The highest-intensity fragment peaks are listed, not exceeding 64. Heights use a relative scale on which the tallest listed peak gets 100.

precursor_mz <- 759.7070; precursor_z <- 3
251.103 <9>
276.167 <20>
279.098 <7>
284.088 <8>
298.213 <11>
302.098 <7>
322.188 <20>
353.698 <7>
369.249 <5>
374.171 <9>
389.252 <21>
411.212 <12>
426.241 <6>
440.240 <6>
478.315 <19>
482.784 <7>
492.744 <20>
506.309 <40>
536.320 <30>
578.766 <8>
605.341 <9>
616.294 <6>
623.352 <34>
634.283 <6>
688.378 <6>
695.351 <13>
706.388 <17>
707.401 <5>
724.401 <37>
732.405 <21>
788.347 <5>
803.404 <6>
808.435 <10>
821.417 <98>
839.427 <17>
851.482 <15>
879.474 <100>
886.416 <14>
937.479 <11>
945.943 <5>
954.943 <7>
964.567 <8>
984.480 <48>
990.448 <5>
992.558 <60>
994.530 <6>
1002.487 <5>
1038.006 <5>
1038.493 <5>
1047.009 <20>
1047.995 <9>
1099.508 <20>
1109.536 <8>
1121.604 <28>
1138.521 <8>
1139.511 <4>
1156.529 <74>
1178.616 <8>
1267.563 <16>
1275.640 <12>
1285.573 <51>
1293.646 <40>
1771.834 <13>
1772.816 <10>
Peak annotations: -
Suggested sequence: no confident match

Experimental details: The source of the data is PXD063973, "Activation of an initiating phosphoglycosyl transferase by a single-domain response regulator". The analysed material came from Myxococcus xanthus DK 1622. Experimental condition: strain: DK1622 background; material: cells. Protease: trypsin. Recorded with HCD fragmentation (instrument: Orbitrap Exploris 480).